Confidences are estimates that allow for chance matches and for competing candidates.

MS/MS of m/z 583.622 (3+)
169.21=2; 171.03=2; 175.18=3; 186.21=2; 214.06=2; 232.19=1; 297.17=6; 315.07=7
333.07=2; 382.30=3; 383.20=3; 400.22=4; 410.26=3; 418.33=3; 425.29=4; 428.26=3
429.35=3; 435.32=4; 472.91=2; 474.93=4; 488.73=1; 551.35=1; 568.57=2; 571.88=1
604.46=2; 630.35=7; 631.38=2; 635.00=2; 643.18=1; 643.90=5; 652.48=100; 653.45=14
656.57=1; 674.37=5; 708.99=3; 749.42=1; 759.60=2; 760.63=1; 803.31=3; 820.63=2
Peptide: SGSTIPATSGTDGTAGGRR
Assignment confidence: probable, 90%
Elemental formula: C68H117N25O29
Monoisotopic mass: 1747.8449 Da
Fragment assignments:
169.21=2 ?; 171.03=2 ?; 175.18=3 y1; 186.21=2 ?; 214.06=2 ?; 232.19=1 ?; 297.17=6 ?; 315.07=7 b4-H2O
333.07=2 ?; 382.30=3 ?; 383.20=3 ?; 400.22=4 ?; 410.26=3 ?; 418.33=3 ?; 425.29=4 ?; 428.26=3 ?
429.35=3 ?; 435.32=4 ?; 472.91=2 ?; 474.93=4 ?; 488.73=1 ?; 551.35=1 ?; 568.57=2 y12^2; 571.88=1 ?
604.46=2 ?; 630.35=7 ?; 631.38=2 ?; 635.00=2 ?; 643.18=1 ?; 643.90=5 ?; 652.48=100 y14^2; 653.45=14 ?
656.57=1 ?; 674.37=5 y7; 708.99=3 y15^2; 749.42=1 ?; 759.60=2 y16^2; 760.63=1 ?; 803.31=3 ?; 820.63=2 ?

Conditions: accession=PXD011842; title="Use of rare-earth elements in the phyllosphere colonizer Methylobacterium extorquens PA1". organism=Methylorubrum extorquens PA1. The sample: strain: PA1; material: bacterial cells. The peptides result from digestion with trypsin. MS/MS on Orbitrap Fusion, fragmentation by HCD. Fragment masses are of low resolution, good to about 0.5 m/z.